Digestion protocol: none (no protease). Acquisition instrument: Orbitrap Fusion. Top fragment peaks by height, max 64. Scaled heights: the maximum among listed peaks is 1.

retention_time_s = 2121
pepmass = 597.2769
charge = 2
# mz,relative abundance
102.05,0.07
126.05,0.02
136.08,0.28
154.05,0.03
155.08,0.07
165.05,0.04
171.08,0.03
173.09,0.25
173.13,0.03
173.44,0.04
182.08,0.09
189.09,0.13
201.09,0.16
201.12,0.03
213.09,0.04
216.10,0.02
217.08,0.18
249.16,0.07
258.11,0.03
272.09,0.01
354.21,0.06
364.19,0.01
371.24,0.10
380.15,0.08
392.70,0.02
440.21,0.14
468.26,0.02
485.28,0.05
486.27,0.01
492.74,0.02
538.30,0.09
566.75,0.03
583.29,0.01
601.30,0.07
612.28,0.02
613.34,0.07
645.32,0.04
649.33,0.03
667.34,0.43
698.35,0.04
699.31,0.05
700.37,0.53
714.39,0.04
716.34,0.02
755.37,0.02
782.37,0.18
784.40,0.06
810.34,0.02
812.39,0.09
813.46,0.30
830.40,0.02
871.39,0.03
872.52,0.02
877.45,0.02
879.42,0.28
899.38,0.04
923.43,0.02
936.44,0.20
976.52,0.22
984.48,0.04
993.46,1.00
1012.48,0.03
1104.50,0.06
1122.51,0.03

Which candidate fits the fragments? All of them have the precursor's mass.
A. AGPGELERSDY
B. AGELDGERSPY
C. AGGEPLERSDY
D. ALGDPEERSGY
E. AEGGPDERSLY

E
b and y ions with a match: 4 for A, 5 for B, 6 for C, 3 for D and 13 for E.

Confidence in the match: 99%
Annotation: y1 +Y (182.08) | y4 +RSL (538.30) | y5 +E (667.34) | y6 +D (782.37) | y7 +P (879.42) | y7^2+ (440.21) | y8 +G (936.44) | y9 +G (993.46) | y10 +E (1122.51) | b2 +AE (201.09) | b3 +G (258.11) | b9 (899.38) | b10 +L (1012.48) | y3-H2O (364.19) | y5-H2O (649.33) | y10-H2O (1104.50) | a2 (173.09) | a9 (871.39) | a10 (984.48) | int GP (155.08) | int SL-CO (173.13) | int SL (201.12) | int PD (213.09) | int ERSL (486.27) | int PDERSL (698.35) | Imm-E (102.05) | Imm-Y (136.08)